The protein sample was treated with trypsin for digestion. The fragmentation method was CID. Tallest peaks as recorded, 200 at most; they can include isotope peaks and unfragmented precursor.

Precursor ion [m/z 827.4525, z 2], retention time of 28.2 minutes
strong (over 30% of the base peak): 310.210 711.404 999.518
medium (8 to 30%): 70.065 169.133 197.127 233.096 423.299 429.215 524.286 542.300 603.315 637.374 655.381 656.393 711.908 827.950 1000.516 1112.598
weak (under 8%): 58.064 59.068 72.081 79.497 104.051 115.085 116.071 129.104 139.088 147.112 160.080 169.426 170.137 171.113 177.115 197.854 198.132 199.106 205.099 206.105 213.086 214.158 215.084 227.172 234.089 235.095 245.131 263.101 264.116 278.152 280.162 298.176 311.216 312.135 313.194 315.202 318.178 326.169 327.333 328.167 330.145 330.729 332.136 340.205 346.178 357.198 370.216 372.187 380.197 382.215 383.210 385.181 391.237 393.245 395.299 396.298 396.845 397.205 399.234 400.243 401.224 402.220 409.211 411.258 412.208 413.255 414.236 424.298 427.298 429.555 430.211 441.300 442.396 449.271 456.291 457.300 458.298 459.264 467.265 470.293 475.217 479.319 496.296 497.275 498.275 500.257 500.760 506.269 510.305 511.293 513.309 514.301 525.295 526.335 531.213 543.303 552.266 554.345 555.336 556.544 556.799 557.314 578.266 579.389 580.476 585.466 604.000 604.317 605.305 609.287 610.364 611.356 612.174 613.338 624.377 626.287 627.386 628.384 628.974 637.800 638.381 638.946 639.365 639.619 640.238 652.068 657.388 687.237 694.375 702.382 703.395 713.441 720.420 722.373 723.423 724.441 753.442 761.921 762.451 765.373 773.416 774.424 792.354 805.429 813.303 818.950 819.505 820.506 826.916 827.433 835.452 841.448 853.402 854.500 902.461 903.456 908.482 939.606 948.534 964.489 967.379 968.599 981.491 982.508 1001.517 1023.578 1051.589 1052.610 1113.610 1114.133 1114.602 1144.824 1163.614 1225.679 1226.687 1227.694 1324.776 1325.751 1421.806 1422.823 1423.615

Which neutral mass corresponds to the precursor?
With 1.00728 as the proton mass, (m/z − 1.00728) × 2 = 1652.890 Da.

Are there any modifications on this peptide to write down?
Negative.

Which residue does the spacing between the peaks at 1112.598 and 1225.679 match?
The distance between the peaks is 113.081, which fits the residue mass of leucine or isoleucine (L/I), 113.084.

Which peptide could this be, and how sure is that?
MTPVLLPEAVPDIMK
ID confidence: 0.99

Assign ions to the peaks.
147.11	y1
278.15	y2
391.24	y3
506.27	y4
603.32	y5
702.38	y6
773.42	y7
902.46	y8
999.52	y9
500.26	y9(2+)
1112.60	y10
556.80	y10(2+)
1225.68	y11
613.34	y11(2+)
1421.81	y13
711.40	y13(2+)
761.92	y14(2+)
233.10	b2
330.15	b3
429.22	b4
542.30	b5
655.38	b6
1051.59	b10
981.49	y9-H2O
215.08	b2-H2O
312.14	b3-H2O
524.29	b5-H2O
637.37	b6-H2O
205.10	a2
514.30	a5
627.39	a6
818.95	precursor-NH3(2+)
169.13	internal-PV-CO
171.11	internal-AV
197.13	internal-PV
199.11	internal-TP
213.09	internal-PD
245.13	internal-IM
280.16	internal-TPV-H2O
298.18	internal-TPV
310.21	internal-PVL
326.17	internal-PDI
397.21	internal-PEAV
411.26	internal-TPVL
609.29	internal-PEAVPD
70.07	P immonium
72.08	V immonium
104.05	M immonium
170.14	internal-PV-CO 13C
198.13	internal-PV 13C
311.22	internal-PVL 13C
500.76	y9(2+) 13C
543.30	b5 13C
604.32	y5 13C
628.38	a6 13C
638.38	b6-H2O 13C
711.91	y13(2+) 13C
774.42	y7 13C
1000.52	y9 13C
1001.52	y9 13C2
1113.61	y10 13C
1226.69	y11 13C
1227.69	y11 13C2

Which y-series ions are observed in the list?
y1, y2, y3, y4, y5, y6, y7, y8, y9, y10, y11, y13 and y14.